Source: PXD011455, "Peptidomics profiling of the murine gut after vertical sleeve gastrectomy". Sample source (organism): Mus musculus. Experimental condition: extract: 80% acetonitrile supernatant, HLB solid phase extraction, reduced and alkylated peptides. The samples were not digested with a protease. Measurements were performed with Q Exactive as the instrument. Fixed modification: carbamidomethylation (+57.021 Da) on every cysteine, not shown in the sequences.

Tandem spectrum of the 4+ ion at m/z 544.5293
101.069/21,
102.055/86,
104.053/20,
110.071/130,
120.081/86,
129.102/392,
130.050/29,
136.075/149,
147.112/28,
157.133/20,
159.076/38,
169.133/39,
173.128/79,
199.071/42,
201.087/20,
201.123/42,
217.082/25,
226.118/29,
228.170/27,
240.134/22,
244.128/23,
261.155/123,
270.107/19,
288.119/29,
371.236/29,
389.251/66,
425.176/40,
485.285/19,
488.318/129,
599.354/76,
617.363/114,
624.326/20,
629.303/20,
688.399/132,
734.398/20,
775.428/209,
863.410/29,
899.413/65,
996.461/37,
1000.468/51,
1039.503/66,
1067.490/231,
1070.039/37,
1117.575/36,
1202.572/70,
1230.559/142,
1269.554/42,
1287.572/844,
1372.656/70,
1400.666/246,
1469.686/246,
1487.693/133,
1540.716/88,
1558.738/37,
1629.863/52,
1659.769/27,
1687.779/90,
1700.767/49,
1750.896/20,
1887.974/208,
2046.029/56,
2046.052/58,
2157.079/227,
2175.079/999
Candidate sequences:
1. [+42.0106]-SSAHFNRGPAYGLSAEVKNK (99%)
PTMs: acetylation on the N-terminus; Theoretical neutral mass: 2174.0869 Da; Matched intensity: 87%; Backbone bonds with an ion: 16 of 19; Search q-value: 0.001; Protein: Calponin-1 (Cnn1, Q08091)
Peak assignments:
m/z 147.112: y1
m/z 261.155: y2
m/z 389.251: y3
m/z 488.318: y4
m/z 617.363: y5
m/z 688.399: y6
m/z 775.428: y7
m/z 1887.974: y17
m/z 2046.052: y19
m/z 130.050: b1
m/z 217.082: b2
m/z 288.119: b3
m/z 425.176: b4
m/z 899.413: b8
m/z 996.461: b9
m/z 1067.490: b10
m/z 1230.559: b11
m/z 1287.572: b12
m/z 1400.666: b13
m/z 1487.693: b14
m/z 1558.738: b15
m/z 1687.779: b16
m/z 129.102: y1-H2O
m/z 244.128: y2-NH3
m/z 371.236: y3-H2O
m/z 599.354: y5-H2O
m/z 199.071: b2-H2O
m/z 270.107: b3-H2O
m/z 1469.686: b14-H2O
m/z 1540.716: b15-H2O
m/z 102.055: a1
m/z 1039.503: a10
m/z 1202.572: a11
m/z 2175.079: p
m/z 159.076: int SA
m/z 173.128: int LS-CO
m/z 201.087: int AE
m/z 201.123: int LS
m/z 226.118: int GPA
m/z 228.170: int VK
m/z 110.071: Imm-H
m/z 120.081: Imm-F
m/z 136.075: Imm-Y